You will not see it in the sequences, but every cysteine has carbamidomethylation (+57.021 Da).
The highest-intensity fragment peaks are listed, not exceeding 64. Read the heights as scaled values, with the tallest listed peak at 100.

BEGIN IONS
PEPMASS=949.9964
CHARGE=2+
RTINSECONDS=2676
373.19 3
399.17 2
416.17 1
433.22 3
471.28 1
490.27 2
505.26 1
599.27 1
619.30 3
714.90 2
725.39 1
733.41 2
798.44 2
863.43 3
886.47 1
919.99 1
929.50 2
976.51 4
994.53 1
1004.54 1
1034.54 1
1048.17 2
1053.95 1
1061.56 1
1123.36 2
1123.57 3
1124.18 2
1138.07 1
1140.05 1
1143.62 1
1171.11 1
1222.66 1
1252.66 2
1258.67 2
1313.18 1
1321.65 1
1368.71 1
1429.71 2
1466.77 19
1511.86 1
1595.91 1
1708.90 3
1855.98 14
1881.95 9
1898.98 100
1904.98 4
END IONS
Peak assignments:
ion	m/z
y4	490.27
y5 +E	619.30
y7 +MI	863.43
y8 +L	976.51
y9 +F	1123.57
y10 +V	1222.66
y12 +PF	1466.77
y14 +NK	1708.90
b3 +[Carbamyl]-FNK	433.22
p	1898.98
Best hit: [Carbamyl]-FNKPFVFLMIEQNTK
P(correct): 55%
Could also be: FNK[Carbamyl]PFVFLMIEQNTK (confidence 30%)
Protein match: Alpha-1-antitrypsin (SERPINA1, P01009)
Location: 390-404

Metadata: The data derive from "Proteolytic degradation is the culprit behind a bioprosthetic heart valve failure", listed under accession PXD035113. Sample origin: Homo sapiens. Digestion: trypsin. The instrument was maXis.